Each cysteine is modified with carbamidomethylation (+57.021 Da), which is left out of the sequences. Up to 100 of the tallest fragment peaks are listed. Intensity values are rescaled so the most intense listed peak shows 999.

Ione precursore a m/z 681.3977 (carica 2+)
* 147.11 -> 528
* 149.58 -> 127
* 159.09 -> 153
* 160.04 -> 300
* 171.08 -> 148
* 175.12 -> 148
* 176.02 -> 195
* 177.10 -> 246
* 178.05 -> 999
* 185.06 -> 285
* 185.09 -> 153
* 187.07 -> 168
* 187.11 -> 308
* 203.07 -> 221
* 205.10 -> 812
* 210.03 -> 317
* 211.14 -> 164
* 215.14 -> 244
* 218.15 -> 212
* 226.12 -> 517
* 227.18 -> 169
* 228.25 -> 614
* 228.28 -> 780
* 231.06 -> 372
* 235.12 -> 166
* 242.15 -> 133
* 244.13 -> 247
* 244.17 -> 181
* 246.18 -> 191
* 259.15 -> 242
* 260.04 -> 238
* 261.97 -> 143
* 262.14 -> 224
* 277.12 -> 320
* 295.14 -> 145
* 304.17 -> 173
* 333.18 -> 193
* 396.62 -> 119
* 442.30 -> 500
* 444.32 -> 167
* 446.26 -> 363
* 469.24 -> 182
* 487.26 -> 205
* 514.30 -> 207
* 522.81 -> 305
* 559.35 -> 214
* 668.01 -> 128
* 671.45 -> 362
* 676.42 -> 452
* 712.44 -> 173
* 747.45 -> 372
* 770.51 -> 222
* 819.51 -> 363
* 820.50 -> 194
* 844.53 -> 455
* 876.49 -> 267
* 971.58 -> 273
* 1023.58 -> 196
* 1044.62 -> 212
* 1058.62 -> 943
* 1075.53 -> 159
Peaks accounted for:
* 147.11 = y1+
* 218.15 = y2+
* 444.32 = y4+
* 671.45 = y6+
* 770.51 = y7+
* 971.58 = y10+
* 1058.62 = y11+
* 205.10 = b2+
* 304.17 = b3+
* 177.10 = a2+
* 226.12 = int(GVS-H2O)
* 244.13 = int(GVS)
Putative peptide: FGVSGGSVVQLLAK (confidence 90%)
Mods: none
Molecular formula: C62H104N16O18
Precursor error: +6.9 ppm
Cleavages seen: 8 of 13
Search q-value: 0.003
Protein match: 6-phosphogluconolactonase (LOC112454532, A0A6J1PR63)
Protein positions: 38-51
Order not fixed by the main ion series: F1-G2, G5-S7, V9-Q10

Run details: Sample organism: Temnothorax nylanderi. enzyme=trypsin. Which instrument and fragmentation? Q Exactive HF and HCD.